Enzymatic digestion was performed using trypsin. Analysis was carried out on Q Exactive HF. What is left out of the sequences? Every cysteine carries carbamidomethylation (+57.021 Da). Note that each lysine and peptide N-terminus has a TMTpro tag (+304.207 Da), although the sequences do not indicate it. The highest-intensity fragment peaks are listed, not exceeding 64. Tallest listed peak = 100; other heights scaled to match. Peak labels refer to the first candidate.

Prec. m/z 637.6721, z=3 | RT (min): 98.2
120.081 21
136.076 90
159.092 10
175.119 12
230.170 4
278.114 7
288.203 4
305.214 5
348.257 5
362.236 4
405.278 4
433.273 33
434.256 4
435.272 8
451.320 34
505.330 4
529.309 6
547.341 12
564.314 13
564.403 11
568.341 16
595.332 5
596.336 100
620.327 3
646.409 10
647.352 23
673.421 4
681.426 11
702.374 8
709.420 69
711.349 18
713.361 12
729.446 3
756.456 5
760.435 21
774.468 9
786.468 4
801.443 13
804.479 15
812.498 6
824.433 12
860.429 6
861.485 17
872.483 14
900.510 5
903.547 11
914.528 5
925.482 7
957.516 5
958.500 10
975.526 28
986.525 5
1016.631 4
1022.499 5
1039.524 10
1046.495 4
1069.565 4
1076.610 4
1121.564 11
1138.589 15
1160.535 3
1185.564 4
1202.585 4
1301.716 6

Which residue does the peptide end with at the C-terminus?
R, arginine.

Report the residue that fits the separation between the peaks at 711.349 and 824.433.
The residue mass of leucine or isoleucine (L/I) is 113.084, which matches the gap of 113.084.

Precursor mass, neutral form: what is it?
1909.994 Da = 3 × (m/z − 1.00728).

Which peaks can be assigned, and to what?
175.119 (y1 +R); 288.203 (y2 +I); 435.272 (y3 +F); 564.314 (y4 +E); 711.349 (y5 +M(ox)); 824.433 (y6 +L); 925.482 (y7 +T); 1039.524 (y8 +N); 1202.585 (y9 +Y); 362.236 (b1 +G); 433.273 (b2 +A); 596.336 (b3 +Y); 709.420 (b4 +I); 872.483 (b5 +Y); 986.525 (b6 +N); 647.352 (y5-CH4SO); 760.435 (y6-CH4SO); 861.485 (y7-CH4SO); 975.526 (y8-CH4SO); 1022.499 (y8-NH3); 1138.589 (y9-CH4SO); 1185.564 (y9-NH3); 1069.565 (b7-H2O); 405.278 (a2); 568.341 (a3); 681.426 (a4); 278.114 (internal YN); 120.081 (imm(F)); 136.076 (imm(Y)); 305.214 (intact tag)

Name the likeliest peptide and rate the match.
  GAYIYNTLM(ox)EFIR (confidence 0.99)

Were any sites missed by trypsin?
No missed cleavages.

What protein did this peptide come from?
Threonine--tRNA ligase 1, cytoplasmic (Tars1, Q5XHY5), residues 321 to 333 (other genes whose proteins hold it: 1).